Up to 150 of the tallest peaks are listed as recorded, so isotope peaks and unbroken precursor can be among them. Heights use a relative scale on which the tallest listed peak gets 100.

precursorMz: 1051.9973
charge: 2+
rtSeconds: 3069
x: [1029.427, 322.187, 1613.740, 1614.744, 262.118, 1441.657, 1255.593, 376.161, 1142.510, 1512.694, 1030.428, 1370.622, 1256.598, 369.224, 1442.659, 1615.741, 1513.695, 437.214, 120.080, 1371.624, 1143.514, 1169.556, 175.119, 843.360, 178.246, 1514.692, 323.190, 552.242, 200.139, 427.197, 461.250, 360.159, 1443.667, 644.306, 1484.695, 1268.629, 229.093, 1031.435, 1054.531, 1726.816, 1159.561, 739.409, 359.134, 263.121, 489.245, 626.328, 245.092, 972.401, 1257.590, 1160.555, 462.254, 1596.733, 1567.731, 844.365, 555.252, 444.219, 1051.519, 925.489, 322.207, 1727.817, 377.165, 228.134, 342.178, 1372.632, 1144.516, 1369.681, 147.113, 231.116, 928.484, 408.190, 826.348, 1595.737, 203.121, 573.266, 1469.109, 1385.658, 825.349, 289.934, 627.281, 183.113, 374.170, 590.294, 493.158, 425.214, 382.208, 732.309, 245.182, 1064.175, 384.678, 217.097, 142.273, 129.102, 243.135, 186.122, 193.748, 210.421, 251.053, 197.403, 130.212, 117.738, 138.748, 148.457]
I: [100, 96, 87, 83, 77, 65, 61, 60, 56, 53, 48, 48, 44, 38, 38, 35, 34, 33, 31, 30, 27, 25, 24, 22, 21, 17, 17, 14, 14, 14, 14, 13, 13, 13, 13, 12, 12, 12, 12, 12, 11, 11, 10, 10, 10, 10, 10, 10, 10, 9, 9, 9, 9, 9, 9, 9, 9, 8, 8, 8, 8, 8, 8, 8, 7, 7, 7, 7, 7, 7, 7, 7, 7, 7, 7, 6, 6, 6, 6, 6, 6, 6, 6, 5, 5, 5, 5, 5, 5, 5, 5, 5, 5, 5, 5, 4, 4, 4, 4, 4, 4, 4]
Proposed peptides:
1) VMELM[Oxidation]NTVDEWIQEPPR [98%]
Mods: oxidation on M5
Molecular formula: C91H143N23O30S2
Precursor error: -0.6 ppm
Share of listed intensity explained: 21%
Backbone bonds with an ion: 11 of 16
From protein: Elongation factor Tu (tuf, A0A2G9IHV0)
Position in protein: 190-206
Labelled peaks: 175.119 y1 | 203.121 a2 | 231.116 b2 | 360.159 b3 | 369.224 y3 | 626.328 y5 | 739.409 y6 | 925.489 y7 | 1054.531 y8 | 1169.556 y9 | 1268.629 y10 | 1369.681 y11 | 1613.740 y13-NH3 | 1614.744 y13-NH3 isotope | 1615.741 y13-NH3 2nd isotope | 1726.816 y14-NH3 | 1727.817 y14-NH3 isotope
Probably co-isolated: FNNITAADLLGEQYDDFR/2 at m/z 1051.49, with 262.118 b2 | 322.187 y2 | 376.161 b3 | 437.214 y3 | 489.245 b4 | 552.242 y4 | 590.294 b5 | 843.360 y6 | 972.401 y7 | 1029.427 y8 | 1142.510 y9 | 1255.593 y10 | 1370.622 y11 | 1441.657 y12 | 1512.694 y13

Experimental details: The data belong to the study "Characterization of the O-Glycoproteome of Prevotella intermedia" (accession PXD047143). The specimen is from Prevotella intermedia ATCC 25611 = DSM 20706. The sample: strain: ATCC 25611. The peptides come from proteins digested with trypsin. Analysis was carried out on Orbitrap Fusion Lumos.